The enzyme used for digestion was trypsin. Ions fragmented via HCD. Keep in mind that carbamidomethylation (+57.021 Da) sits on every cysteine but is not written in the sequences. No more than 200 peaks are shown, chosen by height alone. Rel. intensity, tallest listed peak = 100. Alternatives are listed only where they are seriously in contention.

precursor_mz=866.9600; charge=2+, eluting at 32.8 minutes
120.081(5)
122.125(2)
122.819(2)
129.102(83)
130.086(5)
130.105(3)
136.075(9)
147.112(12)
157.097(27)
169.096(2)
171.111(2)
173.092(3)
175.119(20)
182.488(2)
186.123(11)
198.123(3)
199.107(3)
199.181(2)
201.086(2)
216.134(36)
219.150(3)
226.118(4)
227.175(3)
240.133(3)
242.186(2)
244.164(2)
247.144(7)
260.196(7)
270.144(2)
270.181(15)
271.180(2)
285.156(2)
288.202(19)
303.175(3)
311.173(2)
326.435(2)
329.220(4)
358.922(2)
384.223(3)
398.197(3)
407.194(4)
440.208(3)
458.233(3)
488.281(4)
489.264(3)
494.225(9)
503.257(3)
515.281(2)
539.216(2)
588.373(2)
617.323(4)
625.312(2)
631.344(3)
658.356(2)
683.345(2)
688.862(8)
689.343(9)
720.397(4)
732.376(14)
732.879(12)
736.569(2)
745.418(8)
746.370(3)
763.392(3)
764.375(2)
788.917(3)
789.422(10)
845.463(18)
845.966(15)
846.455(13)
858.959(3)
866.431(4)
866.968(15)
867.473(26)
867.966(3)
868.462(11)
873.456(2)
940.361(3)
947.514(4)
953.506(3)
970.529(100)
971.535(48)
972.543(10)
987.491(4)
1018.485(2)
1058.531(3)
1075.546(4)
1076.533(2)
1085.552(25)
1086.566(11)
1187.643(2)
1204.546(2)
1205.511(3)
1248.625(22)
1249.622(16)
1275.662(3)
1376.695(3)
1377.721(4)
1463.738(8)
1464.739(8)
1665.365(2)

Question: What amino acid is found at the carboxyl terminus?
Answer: Residue: arginine (R).

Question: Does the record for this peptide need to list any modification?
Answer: Affirmative: carbamylation on the N-terminus.

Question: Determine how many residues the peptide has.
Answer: 14 amino acid residues.

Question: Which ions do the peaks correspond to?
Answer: 129.10 [a1], 130.11 [a1 iso1], 136.08 [Imm-Y], 157.10 [b1], 173.09 [internal EA-CO], 175.12 [y1], 198.12 [internal PQ-CO], 201.09 [internal EA], 216.13 [internal SK], 226.12 [internal PQ], 242.19 [a2], 270.18 [b2], 288.20 [y2], 329.22 [a3], 407.19 [internal KYD], 488.28 [y4], 494.23 [internal SKYD], 617.32 [y5], 631.34 [b5-NH3], 688.86 [y11^2+], 732.38 [y12^2+], 732.88 [y12^2+ iso1], 745.42 [y6], 746.37 [b6-NH3], 763.39 [b6], 788.92 [y13^2+], 866.97 [precursor^2+], 867.47 [precursor^2+ iso1], 953.51 [y8-NH3], 970.53 [y8], 971.54 [y8 iso1], 972.54 [y8 iso2], 1085.55 [y9], 1248.63 [y10], 1249.62 [y10 iso1], 1463.74 [y12], 1464.74 [y12 iso1]

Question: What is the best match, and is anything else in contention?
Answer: (+43.01)-LLSKYDPQKEAELR
Posterior probability: 90%

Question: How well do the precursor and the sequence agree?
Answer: The error is -5.8 ppm relative to the theoretical m/z of 866.9651.